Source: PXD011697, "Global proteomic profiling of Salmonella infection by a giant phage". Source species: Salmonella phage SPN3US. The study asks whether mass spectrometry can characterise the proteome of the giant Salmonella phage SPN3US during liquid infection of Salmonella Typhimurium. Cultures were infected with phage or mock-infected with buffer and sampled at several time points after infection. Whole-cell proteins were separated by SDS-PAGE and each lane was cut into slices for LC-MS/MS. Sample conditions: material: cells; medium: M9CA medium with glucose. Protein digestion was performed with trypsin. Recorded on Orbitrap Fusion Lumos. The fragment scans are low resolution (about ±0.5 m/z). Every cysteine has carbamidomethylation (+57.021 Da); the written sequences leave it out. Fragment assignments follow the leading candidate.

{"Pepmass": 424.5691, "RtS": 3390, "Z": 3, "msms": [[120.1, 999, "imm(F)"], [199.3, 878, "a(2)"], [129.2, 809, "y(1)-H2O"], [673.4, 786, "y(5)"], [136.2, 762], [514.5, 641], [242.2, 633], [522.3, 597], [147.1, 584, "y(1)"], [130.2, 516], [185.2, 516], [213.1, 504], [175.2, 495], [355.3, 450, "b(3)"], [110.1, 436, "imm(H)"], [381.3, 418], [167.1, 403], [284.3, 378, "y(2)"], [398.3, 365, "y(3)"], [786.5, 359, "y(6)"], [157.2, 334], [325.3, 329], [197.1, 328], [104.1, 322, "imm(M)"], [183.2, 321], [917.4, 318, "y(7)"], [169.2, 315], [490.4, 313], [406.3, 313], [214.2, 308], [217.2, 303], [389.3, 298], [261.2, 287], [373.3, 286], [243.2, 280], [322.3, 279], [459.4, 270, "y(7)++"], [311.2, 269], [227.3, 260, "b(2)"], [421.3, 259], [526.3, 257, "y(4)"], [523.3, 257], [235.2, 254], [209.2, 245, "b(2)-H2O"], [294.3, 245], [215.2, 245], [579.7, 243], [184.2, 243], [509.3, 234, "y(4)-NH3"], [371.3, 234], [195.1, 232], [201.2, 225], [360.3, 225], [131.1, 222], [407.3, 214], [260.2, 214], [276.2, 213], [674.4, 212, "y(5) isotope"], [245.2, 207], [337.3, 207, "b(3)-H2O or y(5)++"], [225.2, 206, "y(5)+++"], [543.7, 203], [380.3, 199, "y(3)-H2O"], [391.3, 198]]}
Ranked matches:
1) IIQMIFQNHK (99%)
Mods: none | Elemental formula: C58H94N16O14S | Precursor mass error: -0.1 ppm | Explained intensity: 38% | Bonds covered: 8 of 9 | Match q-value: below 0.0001 | From protein: Putative DNA-directed RNA polymerase beta subunit 3 (SPN3US_0042, G5DED5) | Protein positions: 304-313 | Observed mass: 1270.685 Da